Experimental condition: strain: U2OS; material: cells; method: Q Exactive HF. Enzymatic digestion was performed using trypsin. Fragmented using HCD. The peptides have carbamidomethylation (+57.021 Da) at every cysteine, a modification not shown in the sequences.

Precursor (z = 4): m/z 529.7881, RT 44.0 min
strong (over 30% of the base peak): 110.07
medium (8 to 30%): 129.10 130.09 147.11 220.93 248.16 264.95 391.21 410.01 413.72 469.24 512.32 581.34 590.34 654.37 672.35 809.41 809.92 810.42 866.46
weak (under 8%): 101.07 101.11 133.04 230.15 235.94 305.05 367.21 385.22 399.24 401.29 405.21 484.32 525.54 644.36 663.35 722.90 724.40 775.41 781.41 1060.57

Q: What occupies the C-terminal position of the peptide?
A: K = lysine.

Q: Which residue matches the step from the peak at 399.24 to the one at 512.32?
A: Observed difference: 113.08. Matching residue: leucine or isoleucine (L/I). Residue mass: 113.08.

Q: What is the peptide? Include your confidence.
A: LRELCHQWLRPEIHTK (very strong, 99%)

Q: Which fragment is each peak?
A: 147.11 [y1], 248.16 [y2], 385.22 [y3], 724.40 [y6], 590.34 [y9^2], 654.37 [y10^2], 722.90 [y11^2], 399.24 [b3], 512.32 [b4], 672.35 [b5], 809.41 [b6], 405.21 [b6^2], 469.24 [b7^2], 809.92 [b12^2], 866.46 [b13^2], 129.10 [y1-H2O], 130.09 [y1-NH3], 230.15 [y2-H2O], 367.21 [y3-H2O], 484.32 [a4], 644.36 [a5], 781.41 [a6], 525.54 [precursor-NH3^4], 101.07 [Imm-Q], 101.11 [Imm-K], 110.07 [Imm-H], 133.04 [Imm-C(cam)], 810.42 [b12^2 iso1]

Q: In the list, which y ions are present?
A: y1, y2, y3, y6, y9, y10 and y11.

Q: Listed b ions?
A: b3, b4, b5, b6, b7, b12 and b13.

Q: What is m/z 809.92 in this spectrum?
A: Identity of m/z 809.92: b12^2 - the first 12 residues (LRELCHQWLRPE), charge 2+.